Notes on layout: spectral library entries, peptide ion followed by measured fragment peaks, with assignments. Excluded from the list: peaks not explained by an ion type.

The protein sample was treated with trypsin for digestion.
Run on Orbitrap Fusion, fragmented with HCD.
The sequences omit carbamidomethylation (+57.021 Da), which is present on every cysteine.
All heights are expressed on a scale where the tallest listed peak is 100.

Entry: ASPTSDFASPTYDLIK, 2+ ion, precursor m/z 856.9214
[120.0806,11] Imm-F
[129.1022,18] y1-18
[130.0861,9] y1-17
[136.0754,10] Imm-Y
[147.1125,17] y1
[171.1129,36] internal PT-28
[181.0972,10] internal PT-18
[199.1079,52] internal PT
[260.1967,13] y2
[268.1291,30] internal SPT-18
[286.1398,17] internal SPT
[350.1352,7] internal SDF
[357.1764,7] b4
[373.2822,22] y3
[401.1664,82] internal PTSD
[421.1715,8] internal SDFA
[426.1971,7] b5-18
[477.1983,23] internal PTYD
[488.3074,17] y4
[548.2355,14] internal PTSDF
[559.2329,9] b6
[619.2709,16] internal PTSDFA
[651.3711,10] y5
[688.2930,18] b7-18
[703.3672,11] internal PTYDLI
[706.3011,19] b7
[768.8826,18] y14-18^2
[777.3439,8] b8
[777.8879,82] y14^2
[849.4702,100] y7
[936.5013,100] y8
[1007.5405,85] y9
[1154.6102,50] y10
[1269.6342,31] y11
[1356.6708,45] y12
[1457.7101,19] y13
Confidence: 99%

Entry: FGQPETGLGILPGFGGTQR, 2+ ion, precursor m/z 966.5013
[120.0807,9] Imm-F
[175.1189,9] y1
[199.1075,6] internal PE-28
[227.1025,20] internal PE
[328.1505,13] internal PET
[333.1549,13] b3
[355.1604,8] internal QPE
[518.2675,8] y5
[642.2906,5] b6-18
[722.3585,8] y7
[791.9214,8] y16-17^2
[800.4276,17] y16^2
[812.3889,6] b8-18
[819.4100,100] y8
[855.4457,5] y17-18^2
[932.4929,29] y9
[1000.5047,8] b10
[1045.5789,16] y10
[1102.6021,47] y11
[1215.6849,9] y12
[1272.7118,22] y13
[1373.7524,19] y14
[1599.8445,10] y16
[1600.8436,17] y16+i
Confidence: 99%

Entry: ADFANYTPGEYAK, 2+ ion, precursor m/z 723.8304
[120.0808,85] Imm-F
[129.1020,21] y1-18
[136.0755,25] Imm-Y
[147.1126,19] y1
[186.0874,8] internal AN
[187.0706,16] b2
[191.1177,15] internal FA-28
[201.1232,16] y2-17
[219.1124,7] internal FA
[235.1075,9] internal YA
[237.1230,19] internal YT-28
[265.1182,8] internal YT
[284.1233,13] internal PGE
[316.1300,10] b3-18
[334.1389,49] b3
[381.2135,18] y3
[405.1759,8] b4
[419.1913,8] internal YTPG
[447.1870,11] internal PGEY
[502.1936,13] b5-17
[518.2272,12] internal PGEYA
[519.2218,8] b5
[646.3209,9] y6-18
[664.3287,100] y6
[765.3763,65] y7
[928.4401,31] y8
[1025.4573,9] y9-17
[1042.4838,43] y9
[1113.5168,19] y10
Confidence: 99%

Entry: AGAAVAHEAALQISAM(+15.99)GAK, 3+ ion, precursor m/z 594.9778
[129.0656,13] b2
[129.1022,20] y1-18
[147.1127,17] y1
[200.1027,19] b3
[201.1232,10] y2-17
[214.1543,12] internal LQ-28
[242.1497,20] internal LQ
[271.1402,14] b4
[275.1712,14] y3
[389.6961,12] b9^2
[402.2068,16] y8-18^2
[409.1820,8] internal AHEA
[422.2057,10] y4
[425.2141,14] b10^2
[467.7593,8] y9^2
[468.2590,8] y9^2+i
[493.2440,16] y5
[516.2776,36] y6-64
[580.2751,75] y6
[629.3608,35] y7-64
[693.3601,56] y7
[707.3505,15] b8
[757.4170,14] y8-64
[778.3842,40] b9
[792.4105,9] y16^2
[804.3942,17] y8-17
[805.3954,17] y8-17+i
[821.4201,36] y8
[849.4209,100] b10
[962.5050,34] b11
[1090.5615,25] b12
Confidence: 99%

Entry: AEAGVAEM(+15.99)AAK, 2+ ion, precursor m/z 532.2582
[129.1023,50] y1-18
[130.0862,17] y1-17
[147.1127,23] y1
[173.0922,100] a2
[201.0869,100] b2
[218.1505,10] y2
[228.1345,12] internal AGV
[272.1237,19] b3
[329.1459,17] b4
[368.1889,11] y7^2
[436.2218,11] y4
[565.2643,19] y5
[636.3021,74] y6
[728.3885,21] y8-64
[792.3866,40] y8
[799.4288,28] y9-64
[863.4277,65] y9
Confidence: 99%